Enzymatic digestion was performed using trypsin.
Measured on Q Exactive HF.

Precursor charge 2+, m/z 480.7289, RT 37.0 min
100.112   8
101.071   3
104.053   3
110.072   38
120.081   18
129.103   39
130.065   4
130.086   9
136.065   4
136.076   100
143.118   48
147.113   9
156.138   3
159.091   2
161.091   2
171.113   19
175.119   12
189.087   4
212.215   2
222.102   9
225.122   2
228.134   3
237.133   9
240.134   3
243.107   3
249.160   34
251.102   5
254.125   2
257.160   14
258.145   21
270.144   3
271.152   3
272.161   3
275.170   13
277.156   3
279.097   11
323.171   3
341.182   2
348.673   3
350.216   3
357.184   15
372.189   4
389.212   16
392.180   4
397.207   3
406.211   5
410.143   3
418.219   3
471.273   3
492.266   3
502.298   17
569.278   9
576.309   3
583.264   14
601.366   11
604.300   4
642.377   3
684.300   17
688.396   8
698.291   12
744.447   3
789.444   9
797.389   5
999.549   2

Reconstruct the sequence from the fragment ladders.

The precursor is at m/z 480.7289, its charge is 2+, and its neutral mass is 959.443 Da.

y-ion series, C-terminus onward, starting at 19.018 (water plus a proton):
y1 147.113: +128.095 = K
y2 275.170: +128.057 = Q
y3 406.211: +131.041 = M
y4 569.278: +163.067 = Y
y5 684.300: +115.022 = D
y6 797.389: +113.089 = L/I
Going from the last y ion to the whole peptide (MH+): 163.06 = Y

Here is the b series, read from the N-terminus and starting from a proton (1.007):
b2 277.156: +276.149 = a gap consistent with L/I + Y
b3 392.180: +115.024 = D

YLDYMQK is the matched peptide, and its calculated mass is 959.442 Da. Caveat: nothing in these steps tells L from I.

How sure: secure, 99%
Peak annotations: 147.113 y1 +K, 275.170 y2 +Q, 406.211 y3 +M, 569.278 y4 +Y, 684.300 y5 +D, 797.389 y6 +L, 277.156 b2 +YL, 392.180 b3 +D, 129.103 y1-H2O, 130.086 y1-NH3, 257.160 y2-H2O, 258.145 y2-NH3, 249.160 a2, 101.071 imm(Q), 104.053 imm(M), 136.076 imm(Y)